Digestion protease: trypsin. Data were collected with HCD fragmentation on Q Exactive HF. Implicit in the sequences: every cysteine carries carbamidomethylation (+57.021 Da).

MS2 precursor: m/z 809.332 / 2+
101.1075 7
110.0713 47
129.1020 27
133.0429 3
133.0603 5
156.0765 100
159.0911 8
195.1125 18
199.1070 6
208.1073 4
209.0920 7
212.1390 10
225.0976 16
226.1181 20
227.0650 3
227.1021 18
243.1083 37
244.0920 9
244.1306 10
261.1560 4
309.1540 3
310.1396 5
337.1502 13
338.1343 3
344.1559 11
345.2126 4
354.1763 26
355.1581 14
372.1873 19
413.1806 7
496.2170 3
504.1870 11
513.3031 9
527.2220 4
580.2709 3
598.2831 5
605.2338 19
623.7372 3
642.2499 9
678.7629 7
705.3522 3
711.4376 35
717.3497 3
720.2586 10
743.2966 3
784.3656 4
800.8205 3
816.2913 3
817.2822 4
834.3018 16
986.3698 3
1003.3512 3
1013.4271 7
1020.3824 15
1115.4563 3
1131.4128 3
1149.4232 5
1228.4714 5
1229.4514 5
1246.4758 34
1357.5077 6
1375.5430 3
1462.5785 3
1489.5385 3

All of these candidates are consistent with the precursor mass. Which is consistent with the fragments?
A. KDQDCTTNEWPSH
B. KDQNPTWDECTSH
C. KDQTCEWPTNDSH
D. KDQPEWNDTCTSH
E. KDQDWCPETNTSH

Answer: D
Matched b and y ions: 9 for A, 11 for B, 9 for C, 18 for D and 10 for E.

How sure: 99%
What each peak is:
101.1075: a1
110.0713: H immonium
133.0429: C(cam) immonium
156.0765: y1
159.0911: W immonium
225.0976: y2-H2O
226.1181: b2-H2O
227.1021: b2-NH3
243.1083: y2
244.0920: internal DQ
244.1306: b2
344.1559: y3
354.1763: b3-H2O
355.1581: b3-NH3
372.1873: b3
413.1806: internal PEW
504.1870: y4
527.2220: internal PEWN
580.2709: b5-H2O
598.2831: b5
605.2338: y5
623.7372: y10 2+
642.2499: internal PEWND
678.7629: y11-H2O 2+
720.2586: y6
743.2966: internal PEWNDT
784.3656: b6
800.8205: precursor-NH3 2+
816.2913: y7-H2O
817.2822: y7-NH3
834.3018: y7
1003.3512: y8-NH3
1013.4271: b8
1020.3824: y8
1131.4128: y9-H2O
1149.4232: y9
1228.4714: y10-H2O
1229.4514: y10-NH3
1246.4758: y10
1357.5077: y11-NH3
1375.5430: b11
1462.5785: b12